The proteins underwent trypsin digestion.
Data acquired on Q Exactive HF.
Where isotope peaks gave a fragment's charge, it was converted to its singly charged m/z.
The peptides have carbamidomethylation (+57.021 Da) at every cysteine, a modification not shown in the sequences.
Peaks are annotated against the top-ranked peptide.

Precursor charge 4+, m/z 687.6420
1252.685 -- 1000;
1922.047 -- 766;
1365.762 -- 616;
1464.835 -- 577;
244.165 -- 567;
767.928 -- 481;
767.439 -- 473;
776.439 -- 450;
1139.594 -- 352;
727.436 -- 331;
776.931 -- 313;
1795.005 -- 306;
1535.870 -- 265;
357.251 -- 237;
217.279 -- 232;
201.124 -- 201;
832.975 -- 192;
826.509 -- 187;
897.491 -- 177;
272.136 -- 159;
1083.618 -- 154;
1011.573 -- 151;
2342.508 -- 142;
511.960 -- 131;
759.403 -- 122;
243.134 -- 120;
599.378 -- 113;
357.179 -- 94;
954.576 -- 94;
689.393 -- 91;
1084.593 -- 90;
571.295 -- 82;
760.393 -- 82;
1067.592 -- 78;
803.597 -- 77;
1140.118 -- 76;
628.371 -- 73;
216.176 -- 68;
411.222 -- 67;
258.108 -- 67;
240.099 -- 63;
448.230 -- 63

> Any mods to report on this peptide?
No, nothing to report.

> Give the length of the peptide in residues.
Peptide length = 23 residues.

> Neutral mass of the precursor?
Neutral mass: 2746.539 Da; formula: (m/z − 1.00728) × 4.

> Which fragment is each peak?
- 244.17: y2
- 357.25: y3
- 599.38: y5
- 727.44: y6
- 826.51: y7
- 954.58: y8
- 1083.62: y9
- 272.14: b2
- 1139.59: b9
- 1252.69: b10
- 1365.76: b11
- 1464.84: b12
- 776.44: b13^2
- 832.98: b14^2
- 897.49: b15^2
- 1922.05: b16
- 767.44: b13-H2O^2
- 767.93: b13-NH3^2
- 201.12: internal-SI
- 240.10: internal-EQ-H2O
- 243.13: internal-IE
- 258.11: internal-EQ
- 357.18: internal-EQV

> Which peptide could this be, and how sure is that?
- RDERPLFPQILVSIEQVQELLPK (very strong)

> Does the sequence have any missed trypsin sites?
Yes, 1: after R1.

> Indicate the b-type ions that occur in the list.
b2, b9, b10, b11, b12, b13, b14, b15 and b16.